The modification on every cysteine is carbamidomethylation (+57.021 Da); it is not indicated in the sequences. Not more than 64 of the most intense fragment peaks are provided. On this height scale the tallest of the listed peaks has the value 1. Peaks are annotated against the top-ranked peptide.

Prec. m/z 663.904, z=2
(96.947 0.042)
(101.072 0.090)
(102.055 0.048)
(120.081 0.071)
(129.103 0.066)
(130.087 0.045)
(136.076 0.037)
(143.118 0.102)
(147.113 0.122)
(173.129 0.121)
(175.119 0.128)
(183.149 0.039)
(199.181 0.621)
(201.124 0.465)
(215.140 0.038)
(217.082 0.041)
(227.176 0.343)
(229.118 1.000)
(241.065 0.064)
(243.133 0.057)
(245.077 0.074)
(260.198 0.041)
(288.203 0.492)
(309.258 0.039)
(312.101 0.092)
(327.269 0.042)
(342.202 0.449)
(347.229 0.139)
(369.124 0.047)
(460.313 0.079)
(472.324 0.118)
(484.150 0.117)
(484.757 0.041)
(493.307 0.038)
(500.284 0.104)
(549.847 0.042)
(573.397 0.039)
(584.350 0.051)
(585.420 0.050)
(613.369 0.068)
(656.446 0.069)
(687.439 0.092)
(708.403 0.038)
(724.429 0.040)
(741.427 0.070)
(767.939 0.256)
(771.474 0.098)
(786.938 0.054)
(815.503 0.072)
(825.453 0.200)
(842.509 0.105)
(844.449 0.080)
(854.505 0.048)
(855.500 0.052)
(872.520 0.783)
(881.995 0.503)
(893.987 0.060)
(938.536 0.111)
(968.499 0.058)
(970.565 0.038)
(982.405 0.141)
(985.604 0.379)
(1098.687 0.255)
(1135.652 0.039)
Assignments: 147.113 y1; 260.198 y2; 347.229 y3; 460.313 y4; 573.397 y5; 687.439 y6; 815.503 y7; 872.520 y8; 985.604 y9; 493.307 y9^2+; 1098.687 y10; 549.847 y10^2+; 229.118 b2; 342.202 b3; 129.103 y1-H2O; 130.087 y1-NH3; 854.505 y8-H2O; 855.500 y8-NH3; 201.124 a2; 215.140 EL-CO internal; 243.133 EL internal; 101.072 imm. Q; 102.055 imm. E
First choice: VELLGQNLLSLK [0.99]
Mods: none
Molecular formula: C60H107N15O18
Theoretical neutral mass: 1325.7919 Da
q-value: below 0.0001
Likely co-fragmented peptide: ILLDGRPIEQLQLPDLR/3 at m/z 663.72, with 175.119 y1; 227.176 b2; 288.203 y2; 500.284 y4; 613.369 y5; 741.427 y6; 1135.652 b10

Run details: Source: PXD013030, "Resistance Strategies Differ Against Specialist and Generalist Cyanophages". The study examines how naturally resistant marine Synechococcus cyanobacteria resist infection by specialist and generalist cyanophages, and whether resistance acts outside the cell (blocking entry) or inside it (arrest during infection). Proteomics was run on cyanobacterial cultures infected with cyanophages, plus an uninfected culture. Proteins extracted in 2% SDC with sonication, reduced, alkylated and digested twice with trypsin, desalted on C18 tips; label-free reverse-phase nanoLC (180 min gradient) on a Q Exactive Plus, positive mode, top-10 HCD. Experimental condition: organism: Synechococcus; treatment: cyanophage infection. The peptides result from digestion with trypsin. Note that fragmentation was by HCD.